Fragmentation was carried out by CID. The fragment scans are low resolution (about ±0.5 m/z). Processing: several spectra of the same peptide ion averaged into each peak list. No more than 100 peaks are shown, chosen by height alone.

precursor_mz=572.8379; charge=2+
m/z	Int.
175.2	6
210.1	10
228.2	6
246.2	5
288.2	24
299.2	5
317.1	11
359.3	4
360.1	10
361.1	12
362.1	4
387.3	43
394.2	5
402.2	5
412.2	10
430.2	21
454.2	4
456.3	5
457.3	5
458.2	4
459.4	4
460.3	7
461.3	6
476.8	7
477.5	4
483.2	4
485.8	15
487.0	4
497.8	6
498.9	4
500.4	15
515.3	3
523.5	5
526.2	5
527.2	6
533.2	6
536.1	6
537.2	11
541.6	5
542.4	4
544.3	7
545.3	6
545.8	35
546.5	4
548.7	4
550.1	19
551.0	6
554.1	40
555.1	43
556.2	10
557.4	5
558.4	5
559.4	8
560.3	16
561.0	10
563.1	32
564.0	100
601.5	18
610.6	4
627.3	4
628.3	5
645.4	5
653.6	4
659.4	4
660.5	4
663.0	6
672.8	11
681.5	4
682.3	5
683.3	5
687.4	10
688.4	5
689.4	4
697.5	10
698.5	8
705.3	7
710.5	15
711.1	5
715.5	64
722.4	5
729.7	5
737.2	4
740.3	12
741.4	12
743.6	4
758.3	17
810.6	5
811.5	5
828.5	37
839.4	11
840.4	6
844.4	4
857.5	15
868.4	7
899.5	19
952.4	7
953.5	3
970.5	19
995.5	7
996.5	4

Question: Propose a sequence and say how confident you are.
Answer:
1. SSAALNTLVLR, 99%

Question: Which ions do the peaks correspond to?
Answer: 288.2 y2, 387.3 y3, 500.4 y4, 601.5 y5, 715.5 y6, 828.5 y7, 899.5 y8, 485.8 y9^2, 246.2 b3, 317.1 b4, 430.2 b5, 544.3 b6, 645.4 b7, 758.3 b8, 857.5 b9, 697.5 y6-H2O, 810.6 y7-H2O, 299.2 b4-H2O, 412.2 b5-H2O, 526.2 b6-H2O, 527.2 b6-NH3, 627.3 b7-H2O, 628.3 b7-NH3, 740.3 b8-H2O, 741.4 b8-NH3, 839.4 b9-H2O, 970.5 b10 or y9, 564.0 prec-H2O^2

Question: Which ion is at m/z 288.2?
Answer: That peak, m/z 288.2, is y2: the last 2 residues (LR), charge 1+.